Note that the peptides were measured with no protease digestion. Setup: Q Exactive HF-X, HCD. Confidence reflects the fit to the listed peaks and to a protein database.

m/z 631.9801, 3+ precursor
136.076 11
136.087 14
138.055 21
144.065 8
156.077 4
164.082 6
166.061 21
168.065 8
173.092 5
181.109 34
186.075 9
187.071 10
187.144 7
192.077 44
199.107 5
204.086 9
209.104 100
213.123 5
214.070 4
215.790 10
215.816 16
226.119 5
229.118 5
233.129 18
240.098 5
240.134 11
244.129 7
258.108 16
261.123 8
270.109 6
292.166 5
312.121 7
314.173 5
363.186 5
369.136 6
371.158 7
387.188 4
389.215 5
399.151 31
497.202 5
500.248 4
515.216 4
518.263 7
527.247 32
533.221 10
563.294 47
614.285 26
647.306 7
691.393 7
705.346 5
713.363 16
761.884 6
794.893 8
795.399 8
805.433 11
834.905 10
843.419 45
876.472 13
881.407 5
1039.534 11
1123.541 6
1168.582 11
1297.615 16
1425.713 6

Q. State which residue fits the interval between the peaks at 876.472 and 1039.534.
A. The difference is 163.062, which corresponds to tyrosine (Y), residue mass 163.063.

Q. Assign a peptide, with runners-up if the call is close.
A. AHPYKEEYANKPQRY
Estimated confidence: 99%
Close rivals: none close

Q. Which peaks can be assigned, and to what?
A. 136.076 [imm(Y)] | 181.109 [a2] | 209.104 [b2] | 226.119 [int(PQ)] | 233.129 [int(PY-CO)] | 261.123 [int(PY)] | 292.166 [int(YK)] | 387.188 [int(KEE)] | 518.263 [int(PYKE)] | 563.294 [y4] | 647.306 [int(PYKEE)] | 691.393 [y5] | 713.363 [y11++] | 794.893 [y12++] | 795.399 [y12++ M+1] | 805.433 [y6] | 834.905 [y13-NH3++] | 843.419 [y13++] | 876.472 [y7] | 1039.534 [y8] | 1168.582 [y9] | 1297.615 [y10] | 1425.713 [y11]